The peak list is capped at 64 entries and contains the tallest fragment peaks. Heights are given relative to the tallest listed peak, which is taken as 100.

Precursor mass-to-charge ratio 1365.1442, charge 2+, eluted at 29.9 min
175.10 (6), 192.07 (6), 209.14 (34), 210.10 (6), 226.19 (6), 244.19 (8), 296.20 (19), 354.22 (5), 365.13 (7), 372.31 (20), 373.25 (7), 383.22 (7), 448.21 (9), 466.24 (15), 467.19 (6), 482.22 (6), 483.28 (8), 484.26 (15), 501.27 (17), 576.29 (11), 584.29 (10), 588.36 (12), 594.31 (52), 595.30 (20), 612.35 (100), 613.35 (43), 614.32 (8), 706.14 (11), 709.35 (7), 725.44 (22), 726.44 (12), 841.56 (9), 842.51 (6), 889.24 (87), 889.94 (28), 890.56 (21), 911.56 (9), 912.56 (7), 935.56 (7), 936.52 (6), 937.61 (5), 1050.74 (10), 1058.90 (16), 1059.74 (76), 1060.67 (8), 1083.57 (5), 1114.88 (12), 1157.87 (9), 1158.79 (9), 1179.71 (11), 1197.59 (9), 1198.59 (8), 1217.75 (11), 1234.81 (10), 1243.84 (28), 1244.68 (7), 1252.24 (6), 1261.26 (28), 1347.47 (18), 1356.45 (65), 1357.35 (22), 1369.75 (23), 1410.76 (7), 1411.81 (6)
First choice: AHSSTQPPEFDSGVETFSVHTDKPK at M+1 - low
Precursor neutral mass: 2728.274 Da (M+1 peak)
Ions assigned: 209.14 is b2; 226.19 is y2-H2O; 244.19 is y2; 296.20 is b3; 354.22 is y3-H2O; 365.13 is b4-H2O; 372.31 is y3; 373.25 is y3 isotope; 383.22 is b4; 466.24 is b5-H2O; 484.26 is b5; 584.29 is a6; 588.36 is y5; 594.31 is b6-H2O; 612.35 is b6; 613.35 is b6 isotope; 709.35 is b7; 725.44 is y6; 726.44 is y6 isotope; 911.56 is y8; 912.56 is y8 isotope; 935.56 is b9; 1197.59 is b11; 1198.59 is b11 isotope; 1369.75 is y12-H2O

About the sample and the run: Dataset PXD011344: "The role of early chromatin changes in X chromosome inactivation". The material is from Mus musculus. Recorded for this sample: strain: TX1072 female embryonic stem cell line or derived clone; material: embryonic stem cell nuclear extract; extract: anti-FLAG immunoprecipitation, on-bead digest. The sample was digested using trypsin. Precursors were fragmented using HCD; instrument: Orbitrap Fusion. Fragment m/z values are accurate only to about 0.5.